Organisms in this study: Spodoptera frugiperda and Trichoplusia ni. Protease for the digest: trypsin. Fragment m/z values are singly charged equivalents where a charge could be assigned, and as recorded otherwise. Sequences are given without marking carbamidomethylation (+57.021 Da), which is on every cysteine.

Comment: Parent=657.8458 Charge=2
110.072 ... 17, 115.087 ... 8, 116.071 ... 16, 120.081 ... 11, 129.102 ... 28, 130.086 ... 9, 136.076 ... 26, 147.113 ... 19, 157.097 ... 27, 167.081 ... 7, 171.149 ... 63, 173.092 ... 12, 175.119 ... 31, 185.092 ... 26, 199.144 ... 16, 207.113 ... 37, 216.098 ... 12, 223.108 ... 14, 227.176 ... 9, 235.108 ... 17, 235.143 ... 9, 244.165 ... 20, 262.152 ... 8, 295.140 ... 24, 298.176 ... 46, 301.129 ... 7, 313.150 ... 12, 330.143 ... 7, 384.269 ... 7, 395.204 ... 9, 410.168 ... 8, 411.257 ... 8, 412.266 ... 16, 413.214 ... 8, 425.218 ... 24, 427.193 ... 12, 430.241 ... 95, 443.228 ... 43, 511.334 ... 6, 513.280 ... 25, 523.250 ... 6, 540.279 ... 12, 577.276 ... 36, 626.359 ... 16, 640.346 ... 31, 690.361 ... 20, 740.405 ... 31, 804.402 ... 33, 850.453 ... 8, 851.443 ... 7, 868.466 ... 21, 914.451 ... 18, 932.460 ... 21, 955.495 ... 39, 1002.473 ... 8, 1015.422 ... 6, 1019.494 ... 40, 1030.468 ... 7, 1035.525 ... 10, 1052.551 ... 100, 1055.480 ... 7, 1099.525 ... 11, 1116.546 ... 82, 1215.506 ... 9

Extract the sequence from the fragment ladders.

For precursor m/z 657.8458 and charge 2+: neutral mass 1313.677 Da.

The y-ion series, read from the C-terminus, with a start of 19.018 (water plus a proton):
y1 175.119: +156.101 = R
y2 262.152: +87.033 = S
y4 430.241: +168.089 = a gap that may be A + P (this step gives no order)
y5 577.276: +147.035 = M(+15.99)
y6 690.361: +113.085 = L/I
y7 804.402: +114.041 = N
y8 932.460: +128.058 = Q
y9 1019.494: +87.034 = S
y10 1116.546: +97.052 = P
Going from the last y ion to the whole peptide (MH+): 198.14 = a gap consistent with V + V

Sequence with mass gaps: [198.14 Da]PSQNLM[+15.9949][168.089 Da]SR. Each L may be isoleucine.

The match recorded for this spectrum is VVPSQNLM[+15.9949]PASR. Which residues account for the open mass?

VV accounts for the 198.14 gap (calc. 198.137).
PA accounts for the 168.089 gap (calc. 168.090).
The peptide's calculated mass is 1313.676 Da.

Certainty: 99%
Peaks accounted for: a2 at 171.149, y1 at 175.119, b2 at 199.144, y2 at 262.152, internal PSQ-18 at 295.140, internal PSQ at 313.150, internal SQN at 330.143, y4-17 at 413.214, internal PSQN at 427.193, y4 at 430.241, y5-64 at 513.280, internal PSQNL at 540.279, y5 at 577.276, y6-64 at 626.359, y6 at 690.361, y7-64 at 740.405, y7 at 804.402, y8-64 at 868.466, y8-18 at 914.451, y8 at 932.460, y9-64 at 955.495, y9-17 at 1002.473, y9 at 1019.494, b10-18 at 1035.525, y10-64 at 1052.551, y10-17 at 1099.525, y10 at 1116.546